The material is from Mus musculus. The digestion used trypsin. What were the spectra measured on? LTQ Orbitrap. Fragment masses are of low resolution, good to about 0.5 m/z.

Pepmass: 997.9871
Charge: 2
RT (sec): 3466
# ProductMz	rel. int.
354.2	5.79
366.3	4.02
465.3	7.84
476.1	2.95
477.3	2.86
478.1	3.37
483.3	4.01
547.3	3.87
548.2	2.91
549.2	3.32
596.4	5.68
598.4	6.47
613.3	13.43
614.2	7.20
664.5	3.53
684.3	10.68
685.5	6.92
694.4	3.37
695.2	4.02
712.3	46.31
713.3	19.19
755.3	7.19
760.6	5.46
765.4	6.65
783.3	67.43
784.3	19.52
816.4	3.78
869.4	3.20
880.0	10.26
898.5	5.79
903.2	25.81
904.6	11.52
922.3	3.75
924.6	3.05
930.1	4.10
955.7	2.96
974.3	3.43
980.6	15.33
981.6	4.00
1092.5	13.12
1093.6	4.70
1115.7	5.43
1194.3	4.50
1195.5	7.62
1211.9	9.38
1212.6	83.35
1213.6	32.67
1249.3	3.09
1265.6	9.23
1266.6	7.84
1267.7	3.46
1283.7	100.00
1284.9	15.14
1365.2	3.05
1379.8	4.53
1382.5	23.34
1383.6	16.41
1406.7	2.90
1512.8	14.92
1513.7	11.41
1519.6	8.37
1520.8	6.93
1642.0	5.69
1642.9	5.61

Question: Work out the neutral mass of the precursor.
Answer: 1993.960 Da, calculated as (m/z − 1.00728) × 2.

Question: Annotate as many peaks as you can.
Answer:
y3 +NSK[+6.0201]: 354.2
y4 +E: 483.3
y7 +SMD: 816.4
y8 +S: 903.2
y11 +PLV: 1212.6
y12 +A: 1283.7
y13 +V: 1382.5
y14 +H: 1519.6
y14^2: 760.6
y17^2 +AQE: 924.6
b4: 476.1
b5 +H: 613.3
b6 +V: 712.3
b7 +A: 783.3
b10 +PLV: 1092.5
b14: 1512.8
y4-18: 465.3
y11-17: 1195.5
y12-18: 1265.6
b6-18: 694.4
b6-17: 695.2
b7-18: 765.4
b13-18: 1379.8
a6: 684.3
a7: 755.3
b5 M+1: 614.2
b6 M+1: 713.3
b7 M+1: 784.3
b10 M+1: 1093.6
y11 M+1: 1213.6
y12 M+1: 1284.9
y13 M+1: 1383.6
b14 M+1: 1513.7
y14 M+1: 1520.8

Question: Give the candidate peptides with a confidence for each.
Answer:
1. FAQEHVAPLVSSMDENSK[+6.0201] (99%)

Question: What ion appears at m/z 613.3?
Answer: The annotation at m/z 613.3 is b5, which stands for the first 5 residues (FAQEH), charge 1+.

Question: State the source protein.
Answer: Short/branched chain specific acyl-CoA dehydrogenase, mitochondrial (Acadsb, Q9DBL1), residues 71 to 88.

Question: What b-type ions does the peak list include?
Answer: b4, b5, b6, b7, b10 and b14.